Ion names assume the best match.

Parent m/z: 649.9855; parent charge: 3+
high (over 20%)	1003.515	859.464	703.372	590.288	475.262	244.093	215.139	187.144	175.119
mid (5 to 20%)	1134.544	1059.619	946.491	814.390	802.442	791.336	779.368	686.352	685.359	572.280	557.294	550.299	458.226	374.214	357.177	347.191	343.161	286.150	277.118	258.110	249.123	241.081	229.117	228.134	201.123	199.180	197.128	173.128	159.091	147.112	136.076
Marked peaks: 175.119 (y1); 187.144 (a2); 197.128 (b2-H2O); 201.123 (int(LD-CO)); 215.139 (b2); 228.134 (int(QV)); 229.117 (int(LD)); 244.093 (int(DQ)); 258.110 (int(QE)); 286.150 (y2-NH3); 343.161 (int(DQV)); 357.177 (int(LDQ)); 374.214 (y3); 458.226 (b4); 475.262 (y4); 557.294 (b5); 572.280 (y5-H2O); 590.288 (y5); 685.359 (b6); 686.352 (y6-NH3); 703.372 (y6); 802.442 (y7); 814.390 (b7); 859.464 (y8); 946.491 (y9); 1003.515 (y10); 1134.544 (y11)
Proposed peptide: TLDQVQEMGSGVLDTAQR (prob. 99%)
Elemental formula: C79H134N24O31S | Matched intensity: 81% | Taxon: Glycine max

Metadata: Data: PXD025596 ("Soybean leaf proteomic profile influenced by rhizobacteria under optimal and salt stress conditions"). The biological material was derived from Glycine max. Sample details: material: leaf; setting: growth chamber, vermiculite; time: 28 days after planting. Protease for the digest: trypsin. Instrument for these spectra: Q Exactive HF.